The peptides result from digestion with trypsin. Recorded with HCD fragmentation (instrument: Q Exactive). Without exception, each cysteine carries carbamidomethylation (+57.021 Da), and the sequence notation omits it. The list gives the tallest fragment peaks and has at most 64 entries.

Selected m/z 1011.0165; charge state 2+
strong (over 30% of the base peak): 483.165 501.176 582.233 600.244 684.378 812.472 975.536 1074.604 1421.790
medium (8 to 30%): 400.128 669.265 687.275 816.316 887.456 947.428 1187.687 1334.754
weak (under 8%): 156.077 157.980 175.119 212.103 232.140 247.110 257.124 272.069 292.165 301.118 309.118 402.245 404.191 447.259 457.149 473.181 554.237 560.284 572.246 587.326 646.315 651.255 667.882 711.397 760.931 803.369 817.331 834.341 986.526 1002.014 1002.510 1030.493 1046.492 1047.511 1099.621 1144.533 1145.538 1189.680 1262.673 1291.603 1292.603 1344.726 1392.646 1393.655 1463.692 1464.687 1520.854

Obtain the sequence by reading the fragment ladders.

Neutral mass 2020.018 Da (precursor m/z 1011.0165, 2+).

y ladder (C-terminus first), start = water + proton (19.018):
y1 175.119: +156.101 = R
y2 232.140: +57.021 = G
y4 402.245: +170.105 = tentatively A + V, or G + L/I, order unknown
y6 587.326: +185.081 = tentatively A + N, or G + Q, order unknown
y7 684.378: +97.052 = P
y8 812.472: +128.094 = K
y9 975.536: +163.064 = Y
y10 1074.604: +99.068 = V
y11 1187.687: +113.083 = L/I
y12 1334.754: +147.067 = F
y13 1421.790: +87.036 = S
y14 1520.854: +99.064 = V
Difference between MH+ and the last y ion: 500.17 = an unresolved gap

b-ion ladder, read starting at the N-terminus, from a single proton (1.007):
b ion 272.069: +271.062 = an unresolved gap
b ion 400.128: +128.059 = Q
b ion 501.176: +101.048 = T
b ion 600.244: +99.068 = V
b ion 687.275: +87.031 = S
b ion 834.341: +147.066 = F
b ion 947.428: +113.087 = L/I
b ion 1046.492: +99.064 = V

That gives (271.062 Da)QTVSFLVYKP(185.081 Da)(170.105 Da)GR; these steps do not settle the rest. Each L may be isoleucine.

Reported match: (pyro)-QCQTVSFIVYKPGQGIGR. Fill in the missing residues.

The gap of 271.062 is (pyro)-QC(cam), calculated 271.063.
The gap of 185.081 is GQ, calculated 185.080.
The gap of 170.105 is GI, calculated 170.106.
Calculated mass 2020.020 Da; observed 2020.018 Da.

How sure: 99%
Fragment annotation: 175.119 [y1], 232.140 [y2], 402.245 [y4], 587.326 [y6], 684.378 [y7], 812.472 [y8], 975.536 [y9], 1074.604 [y10], 1187.687 [y11], 1334.754 [y12], 667.882 [y12++], 1421.790 [y13], 711.397 [y13++], 1520.854 [y14], 760.931 [y14++], 272.069 [b2], 400.128 [b3], 501.176 [b4], 600.244 [b5], 687.275 [b6], 834.341 [b7], 947.428 [b8], 1046.492 [b9], 483.165 [b4-H2O], 582.233 [b5-H2O], 669.265 [b6-H2O], 473.181 [a4], 572.246 [a5], 1002.014 [p-H2O++], 1002.510 [p-NH3++], 292.165 [internal-YK], 447.259 [internal-VSFI]